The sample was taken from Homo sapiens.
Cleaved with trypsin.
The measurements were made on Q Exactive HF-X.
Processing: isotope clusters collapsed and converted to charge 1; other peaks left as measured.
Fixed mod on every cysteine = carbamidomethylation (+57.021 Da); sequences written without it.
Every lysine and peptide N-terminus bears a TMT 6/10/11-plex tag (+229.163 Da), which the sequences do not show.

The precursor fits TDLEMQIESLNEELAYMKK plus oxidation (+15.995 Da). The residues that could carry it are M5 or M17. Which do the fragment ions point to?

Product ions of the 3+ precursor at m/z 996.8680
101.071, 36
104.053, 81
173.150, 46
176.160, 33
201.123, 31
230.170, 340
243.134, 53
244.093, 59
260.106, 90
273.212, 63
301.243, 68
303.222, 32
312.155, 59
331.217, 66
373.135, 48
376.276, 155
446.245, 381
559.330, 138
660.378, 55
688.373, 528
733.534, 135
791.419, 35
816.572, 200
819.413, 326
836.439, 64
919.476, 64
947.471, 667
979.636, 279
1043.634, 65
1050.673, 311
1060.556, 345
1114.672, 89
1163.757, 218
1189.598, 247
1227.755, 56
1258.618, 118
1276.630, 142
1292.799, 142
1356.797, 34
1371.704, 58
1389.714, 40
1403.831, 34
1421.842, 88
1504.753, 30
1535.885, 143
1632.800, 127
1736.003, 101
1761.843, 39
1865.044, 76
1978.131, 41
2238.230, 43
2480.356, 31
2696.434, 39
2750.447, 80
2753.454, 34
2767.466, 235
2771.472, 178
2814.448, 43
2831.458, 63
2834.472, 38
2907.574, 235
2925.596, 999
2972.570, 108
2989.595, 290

Judged by b5 at 819.413, b6 at 947.471 and b7 at 1060.556, the fit is to M17 and not to M5. TDLEMQIESLNEELAYM[+15.9949]KK, with M17 as the site.

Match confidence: 99%
Fragment assignments:
947.471,b6
688.373,b4
446.245,b2
1060.556,b7
230.170,tag ion
819.413,b5
1050.673,y5-64
979.636,y4-64
1189.598,b8
1163.757,y6-64
816.572,y3-64
376.276,y1
1535.885,y9-64
1292.799,y7-64
1276.630,b9
559.330,b3
733.534,y2
1632.800,b12
1258.618,b9-18
1736.003,y11-64
260.106,MQ internal
1114.672,y5
1421.842,y8-64
104.053,imm(M)
1865.044,y12-64
331.217,b1
1043.634,y4
919.476,a6
244.093,NE internal
1371.704,b10-18
1227.755,y6
660.378,a4
243.134,LE internal
373.135,NEE internal
1978.131,y13-64
1389.714,b10
1761.843,b13
101.071,imm(Q)
791.419,a5
1356.797,y7
303.222,a1
201.123,SL internal